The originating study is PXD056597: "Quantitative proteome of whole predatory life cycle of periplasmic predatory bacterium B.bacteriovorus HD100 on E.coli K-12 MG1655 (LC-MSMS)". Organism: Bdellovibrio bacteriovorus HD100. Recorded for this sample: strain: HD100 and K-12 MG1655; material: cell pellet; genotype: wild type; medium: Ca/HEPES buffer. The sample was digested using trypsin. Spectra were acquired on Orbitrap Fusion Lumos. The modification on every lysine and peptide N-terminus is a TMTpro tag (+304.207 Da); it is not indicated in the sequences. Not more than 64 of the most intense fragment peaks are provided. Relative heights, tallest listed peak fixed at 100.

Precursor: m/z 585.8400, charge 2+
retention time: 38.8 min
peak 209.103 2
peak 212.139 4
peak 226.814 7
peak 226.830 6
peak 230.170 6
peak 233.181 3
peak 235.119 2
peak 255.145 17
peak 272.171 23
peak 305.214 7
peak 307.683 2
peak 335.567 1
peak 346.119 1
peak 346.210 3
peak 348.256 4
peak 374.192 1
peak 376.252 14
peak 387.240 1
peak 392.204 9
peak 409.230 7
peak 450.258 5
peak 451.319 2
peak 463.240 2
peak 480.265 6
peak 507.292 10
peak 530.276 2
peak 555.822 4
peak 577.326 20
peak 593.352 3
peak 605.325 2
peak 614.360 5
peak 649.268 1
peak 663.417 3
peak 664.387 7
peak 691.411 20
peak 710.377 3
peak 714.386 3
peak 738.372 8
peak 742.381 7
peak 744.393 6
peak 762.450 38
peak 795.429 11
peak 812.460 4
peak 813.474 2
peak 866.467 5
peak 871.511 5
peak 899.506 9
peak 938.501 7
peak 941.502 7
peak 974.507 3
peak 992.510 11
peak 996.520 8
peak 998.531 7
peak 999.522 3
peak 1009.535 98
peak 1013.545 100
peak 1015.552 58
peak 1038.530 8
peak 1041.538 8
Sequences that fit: {"AMAIAHPR": 0.50, "AMALAHPR": 0.50}
The sequence fits with Ile and with Leu.
Observed mass: 1169.665 Da
Explained peaks for the first candidate: 255.145 = y2-NH3, 272.171 = y2, 305.214 = whole tag, 348.256 = a1, 376.252 = b1, 392.204 = y3-NH3, 409.230 = y3, 450.258 = b6^2, 463.240 = y4-NH3, 480.265 = y4, 507.292 = b2, 577.326 = p-NH3^2, 593.352 = y5, 663.417 = a4, 664.387 = y6, 691.411 = b4, 762.450 = b5, 795.429 = y7, 871.511 = a6, 899.506 = b6